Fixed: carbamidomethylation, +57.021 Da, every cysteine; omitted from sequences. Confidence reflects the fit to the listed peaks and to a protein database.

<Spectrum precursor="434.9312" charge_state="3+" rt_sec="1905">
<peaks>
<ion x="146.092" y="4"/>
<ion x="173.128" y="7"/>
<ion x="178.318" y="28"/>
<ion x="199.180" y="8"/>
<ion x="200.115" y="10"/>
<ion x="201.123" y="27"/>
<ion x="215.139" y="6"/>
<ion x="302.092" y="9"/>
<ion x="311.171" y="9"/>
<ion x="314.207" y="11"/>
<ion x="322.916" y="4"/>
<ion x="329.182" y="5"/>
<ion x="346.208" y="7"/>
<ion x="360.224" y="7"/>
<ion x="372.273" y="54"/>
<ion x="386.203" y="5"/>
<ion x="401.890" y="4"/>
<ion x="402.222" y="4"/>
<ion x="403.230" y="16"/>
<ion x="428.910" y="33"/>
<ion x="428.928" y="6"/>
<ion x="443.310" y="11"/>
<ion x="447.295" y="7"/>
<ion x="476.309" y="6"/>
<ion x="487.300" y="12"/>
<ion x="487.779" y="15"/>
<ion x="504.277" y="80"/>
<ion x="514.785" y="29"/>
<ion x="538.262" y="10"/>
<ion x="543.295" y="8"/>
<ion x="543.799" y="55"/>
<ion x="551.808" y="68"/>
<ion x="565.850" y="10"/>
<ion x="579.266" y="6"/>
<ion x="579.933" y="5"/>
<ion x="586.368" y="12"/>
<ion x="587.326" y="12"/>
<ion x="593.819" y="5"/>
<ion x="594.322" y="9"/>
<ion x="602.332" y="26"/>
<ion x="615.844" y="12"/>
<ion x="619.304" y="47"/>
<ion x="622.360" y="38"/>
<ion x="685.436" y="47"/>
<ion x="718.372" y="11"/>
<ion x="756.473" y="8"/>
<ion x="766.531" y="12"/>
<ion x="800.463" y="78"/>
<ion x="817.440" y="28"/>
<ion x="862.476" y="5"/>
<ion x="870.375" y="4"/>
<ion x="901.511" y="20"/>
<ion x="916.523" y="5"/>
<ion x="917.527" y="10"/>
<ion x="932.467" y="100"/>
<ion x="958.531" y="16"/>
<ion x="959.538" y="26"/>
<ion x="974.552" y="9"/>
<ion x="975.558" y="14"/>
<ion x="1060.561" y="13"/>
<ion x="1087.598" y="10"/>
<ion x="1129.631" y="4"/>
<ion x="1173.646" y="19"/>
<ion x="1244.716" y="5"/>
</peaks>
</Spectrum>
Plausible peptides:
1. ATYQGKPVLVVK [0.90]
Calculated mass: 1301.7707 Da | Precursor error: +0.8 ppm | Explained intensity: 7% | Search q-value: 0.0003
Identified fragments: 173.128 [y3++], 428.928 [precursor-H2O+++], 476.309 [z9++], 538.262 [c5], 565.850 [y10++], 766.531 [z7], 862.476 [c8], 958.531 [b9], 975.558 [c9]
Likely interfering peptide: VTQGTDVVDKIK (3+), giving 201.123 [b2], 329.182 [b3], 386.203 [b4], 917.527 [y8], 974.552 [y9]

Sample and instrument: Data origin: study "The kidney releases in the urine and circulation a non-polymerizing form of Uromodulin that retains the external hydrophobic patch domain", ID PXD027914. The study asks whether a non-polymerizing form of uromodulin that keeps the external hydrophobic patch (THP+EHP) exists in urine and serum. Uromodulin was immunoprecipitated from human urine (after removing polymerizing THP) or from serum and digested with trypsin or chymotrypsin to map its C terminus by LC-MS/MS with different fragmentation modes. Sample conditions: organism: Homo sapiens; method: Orbitrap Fusion Lumos, trypsin digest, EThcD. Proteolytic enzyme: trypsin. Fragmentation mode: EThcD.